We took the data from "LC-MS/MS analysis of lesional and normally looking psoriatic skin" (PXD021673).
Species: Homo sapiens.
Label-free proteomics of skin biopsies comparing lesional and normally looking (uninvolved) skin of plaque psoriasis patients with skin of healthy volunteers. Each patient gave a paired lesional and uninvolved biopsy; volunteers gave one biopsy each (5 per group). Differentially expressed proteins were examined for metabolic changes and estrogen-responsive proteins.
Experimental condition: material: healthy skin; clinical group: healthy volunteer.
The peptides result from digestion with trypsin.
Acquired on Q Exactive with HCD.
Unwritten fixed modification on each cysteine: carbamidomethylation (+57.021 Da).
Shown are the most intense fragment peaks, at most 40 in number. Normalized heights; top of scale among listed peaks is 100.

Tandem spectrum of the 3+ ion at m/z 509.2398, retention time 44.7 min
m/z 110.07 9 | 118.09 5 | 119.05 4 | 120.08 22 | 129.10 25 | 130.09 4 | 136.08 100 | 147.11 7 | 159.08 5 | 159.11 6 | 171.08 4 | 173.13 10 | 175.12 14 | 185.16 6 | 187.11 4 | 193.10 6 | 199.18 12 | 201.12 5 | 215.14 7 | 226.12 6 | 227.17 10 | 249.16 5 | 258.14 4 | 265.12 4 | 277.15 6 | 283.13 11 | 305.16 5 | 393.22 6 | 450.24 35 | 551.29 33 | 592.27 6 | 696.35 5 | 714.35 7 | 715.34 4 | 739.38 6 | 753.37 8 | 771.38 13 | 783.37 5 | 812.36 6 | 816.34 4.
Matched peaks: 175.12 [y1 +R]; 393.22 [y3 +AF]; 450.24 [y4 +G]; 551.29 [y5 +T]; 714.35 [y6 +Y]; 771.38 [y7 +G]; 592.27 [b5]; 812.36 [b7 +YG]; 305.16 [y2-NH3]; 696.35 [y6-H2O]; 753.37 [y7-H2O]; 226.12 [b2-NH3]; 159.08 [int TG]; 258.14 [int KE]; 265.12 [int YT]; 120.08 [imm. F]; 136.08 [imm. Y]
Candidate peptides:
  NKEGYYGYTGAFR (confidence 98%)
Mods: none
Elemental formula: C70H96N18O21
Theoretical neutral mass: 1524.6997 Da
Explained intensity: 63%
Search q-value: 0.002
Protein: Serotransferrin (TF, P02787)
Residues: 529-541
Organism: Homo sapiens
Neutral mass: 1524.698 Da
Termini: one end was not made by the enzyme